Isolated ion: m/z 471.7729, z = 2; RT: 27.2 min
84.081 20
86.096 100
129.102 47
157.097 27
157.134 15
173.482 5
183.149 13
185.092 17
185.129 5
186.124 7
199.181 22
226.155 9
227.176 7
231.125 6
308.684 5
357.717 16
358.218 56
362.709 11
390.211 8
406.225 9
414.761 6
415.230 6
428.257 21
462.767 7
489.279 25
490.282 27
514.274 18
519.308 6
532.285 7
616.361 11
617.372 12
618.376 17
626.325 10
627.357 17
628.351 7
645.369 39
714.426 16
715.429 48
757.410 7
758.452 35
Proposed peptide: SPIGRDGKL (prob. 99%)
Modifications: none
Molecular formula: C40H71N13O13
Calculated monoisotopic mass: 941.5294 Da
Error: +1.9 ppm
Bonds covered: 5 of 8
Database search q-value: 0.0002
From protein: DNA-directed RNA polymerase II subunit RPB2 (POLR2B, P30876)
Location: 487-495
Taxon: Homo sapiens
Neutral mass: 941.531 Da
Order taken from the database: G4-D6, G7-K8
Ions assigned: 84.08: imm K-NH3, 86.10: imm L/I, 157.10: a2, 185.09: b2, 406.23: b8 2+, 428.26: y8 2+, 462.77: parent-H2O 2+, 626.33: b6, 627.36: y6-H2O, 645.37: y6, 758.45: y7

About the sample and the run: Derived from Homo sapiens. Sample details: run type: fraction series; strain: SK-N-MC expressing HLA-A*02:01; material: cells; health: Ewing sarcoma; treatment: interferon gamma; dose: 100 IU/mL; time: 24 h; extract: HLA class I peptides (bb7.2 immunoprecipitation); fraction: 2. The workflow contained no protease digestion step. Note that the data were acquired on Orbitrap Fusion with HCD fragmentation.